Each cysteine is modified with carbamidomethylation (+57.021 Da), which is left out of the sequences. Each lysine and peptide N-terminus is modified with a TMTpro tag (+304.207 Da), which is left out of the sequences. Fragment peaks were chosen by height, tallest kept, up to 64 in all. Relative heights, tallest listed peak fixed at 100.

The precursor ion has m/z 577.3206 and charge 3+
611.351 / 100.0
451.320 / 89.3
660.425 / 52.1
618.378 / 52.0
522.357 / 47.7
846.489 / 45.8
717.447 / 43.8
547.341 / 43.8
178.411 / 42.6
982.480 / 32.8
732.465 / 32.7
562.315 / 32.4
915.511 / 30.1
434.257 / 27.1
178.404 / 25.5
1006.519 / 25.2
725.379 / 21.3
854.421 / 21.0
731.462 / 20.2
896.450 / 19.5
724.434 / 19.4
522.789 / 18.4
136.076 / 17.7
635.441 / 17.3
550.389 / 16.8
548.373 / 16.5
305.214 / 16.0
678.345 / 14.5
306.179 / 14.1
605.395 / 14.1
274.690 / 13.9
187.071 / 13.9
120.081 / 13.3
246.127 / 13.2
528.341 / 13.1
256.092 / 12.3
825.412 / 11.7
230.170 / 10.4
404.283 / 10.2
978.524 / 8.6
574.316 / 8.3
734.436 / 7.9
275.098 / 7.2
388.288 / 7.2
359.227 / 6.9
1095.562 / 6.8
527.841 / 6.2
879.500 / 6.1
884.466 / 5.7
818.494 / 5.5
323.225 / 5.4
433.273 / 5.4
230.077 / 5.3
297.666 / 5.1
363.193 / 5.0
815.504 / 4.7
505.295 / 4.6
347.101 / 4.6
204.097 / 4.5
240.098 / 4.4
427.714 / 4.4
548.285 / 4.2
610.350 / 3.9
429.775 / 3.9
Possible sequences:
* EIIGECICK: near certain
Monoisotopic mass: 1728.9400 Da
Bonds covered: 8 of 8
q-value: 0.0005
Organism: Homo sapiens
Fragment assignments: 297.666: y2-NH3++, 305.214: tag ion, 306.179: y2++, 347.101: int. GEC, 434.257: b1+, 451.320: y1+, 547.341: b2+, 611.351: y2+, 660.425: b3+, 717.447: b4+, 724.434: y3+, 818.494: a5+, 846.489: b5+, 884.466: y4+, 978.524: a6+, 1006.519: b6+

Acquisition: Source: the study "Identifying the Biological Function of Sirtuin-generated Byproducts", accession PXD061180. The sample derives from Homo sapiens. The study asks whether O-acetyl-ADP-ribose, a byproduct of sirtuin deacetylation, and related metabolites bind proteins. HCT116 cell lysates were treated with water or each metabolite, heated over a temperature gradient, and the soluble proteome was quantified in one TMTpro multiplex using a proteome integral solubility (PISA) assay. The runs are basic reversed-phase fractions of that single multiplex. Conditions of this sample: strain: HCT116; material: cell lysate; extract: soluble fraction after 48-58 °C heat gradient; multiplexed treatments: water control, O-acetyl-ADP-ribose, ADP-ribose, nicotinamide, NAD, AMP (1 mM each). The peptides result from digestion with trypsin. The instrument was Orbitrap Fusion Lumos, and the fragmentation method was HCD.